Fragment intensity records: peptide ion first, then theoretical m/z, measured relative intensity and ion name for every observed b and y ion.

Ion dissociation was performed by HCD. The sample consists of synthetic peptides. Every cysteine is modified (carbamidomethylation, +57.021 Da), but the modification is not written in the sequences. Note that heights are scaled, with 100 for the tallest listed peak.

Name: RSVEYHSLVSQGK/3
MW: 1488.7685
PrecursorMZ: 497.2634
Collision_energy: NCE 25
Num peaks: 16
147.113 13 y1
204.134 6 y2
386.690 84 b6^2
419.225 25 y4
428.238 20 y8^2
430.206 57 b7^2
472.251 58 b4
486.749 27 b8^2
509.769 45 y9^2
518.293 37 y5
536.283 20 b9^2
579.799 5 b10^2
631.377 34 y6
635.315 80 b5
672.339 17 b12^2
718.409 100 y7

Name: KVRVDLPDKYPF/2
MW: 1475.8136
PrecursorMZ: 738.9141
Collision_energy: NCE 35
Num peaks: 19
166.086 2 y1
228.171 1 b2
263.139 100 y2
356.229 1 b6^2
384.272 3 b3
404.756 2 b7^2
426.202 7 y3
462.269 4 b8^2
483.340 1 b4
526.317 7 b9^2
598.367 27 b5
607.848 18 b10^2
656.375 3 b11^2
711.451 16 b6
808.504 1 b7
923.531 34 b8
994.488 1 y8
1051.626 17 b9
1214.689 14 b10

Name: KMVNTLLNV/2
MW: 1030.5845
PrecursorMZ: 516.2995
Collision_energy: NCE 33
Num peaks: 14
118.086 64 y1
232.129 100 y2
260.143 5 b2
287.655 5 b5^2
344.197 14 b6^2
345.213 11 y3
359.211 22 b3
400.739 1 b7^2
457.760 2 b8^2
473.254 11 b4
574.302 70 b5
687.386 100 b6
800.470 62 b7
914.513 22 b8

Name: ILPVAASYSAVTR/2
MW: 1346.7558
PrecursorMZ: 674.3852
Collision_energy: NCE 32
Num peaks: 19
175.119 8 y1
227.175 17 b2
276.167 4 y2
324.228 4 b3
375.235 3 y3
423.297 2 b4
446.272 5 y4
494.334 2 b5
512.775 1 y10^2
533.304 15 y5
561.301 60 y11^2
565.371 3 b6
617.843 3 y12^2
696.367 18 y6
783.400 42 y7
854.437 42 y8
925.474 100 y9
1024.542 18 y10
1121.595 40 y11

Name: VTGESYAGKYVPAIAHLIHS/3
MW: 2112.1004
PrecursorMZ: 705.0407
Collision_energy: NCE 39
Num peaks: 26
106.050 9 y1
201.123 72 b2
235.142 11 y4^2
243.109 100 y2
258.145 6 b3
303.672 11 y5^2
356.193 29 y3
387.187 6 b4
395.732 5 y7^2
431.251 5 y8^2
447.222 4 b9^2
469.277 22 y4
479.777 16 y9^2
606.336 35 y5
637.283 5 b6
677.373 33 y6
708.320 6 b7
790.457 12 y7
861.494 14 y8
879.465 5 b17^2
893.436 11 b9
958.547 65 y9
1056.500 30 b10
1057.615 7 y10
1155.568 8 b11
1220.679 9 y11

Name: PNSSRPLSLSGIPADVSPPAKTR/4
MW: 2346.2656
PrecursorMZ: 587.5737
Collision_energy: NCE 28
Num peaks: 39
175.119 2 y1
212.103 10 b2
286.679 4 y5^2
299.135 2 b3
335.206 73 y6^2
376.706 3 b7^2
378.722 20 y7^2
380.212 25 y11^3
420.222 6 b8^2
428.256 11 y8^2
475.299 2 y4
476.764 10 b9^2
485.769 5 y9^2
520.280 9 b10^2
521.288 4 y10^2
532.630 2 y16^3
548.791 34 b11^2
569.814 100 y11^2
570.325 53 y17^3
572.352 29 y5
605.333 39 b12^2
626.356 4 y12^2
654.867 6 y13^2
669.404 55 y6
683.720 6 y20^3
689.378 7 b14^2
698.383 9 y14^2
712.731 16 y21^3
746.891 42 b15^2
750.745 16 y22^3
756.436 28 y7
796.426 8 b16^2
839.942 4 b17^2
855.505 6 y8
952.521 3 b9
970.532 6 y9
1096.575 12 b11
1138.621 5 y11
1209.659 21 b12

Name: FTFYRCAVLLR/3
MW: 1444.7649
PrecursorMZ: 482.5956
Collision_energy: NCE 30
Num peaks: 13
175.119 6 y1
249.123 6 b2
288.203 2 y2
401.287 6 y3
444.266 3 y7^2
500.355 3 y4
525.797 20 y8^2
571.393 2 y5
579.792 1 b9^2
599.332 100 y9^2
649.856 65 y10^2
731.423 3 y6
946.424 1 b7

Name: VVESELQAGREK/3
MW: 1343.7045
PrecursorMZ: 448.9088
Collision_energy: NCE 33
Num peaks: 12
147.113 32 y1
199.144 25 b2
401.233 12 y7^2
465.754 10 y8^2
489.278 23 y4
509.270 36 y9^2
560.315 100 y5
573.791 52 y10^2
623.325 21 y11^2
688.374 49 y6
801.458 24 y7
1017.532 12 y9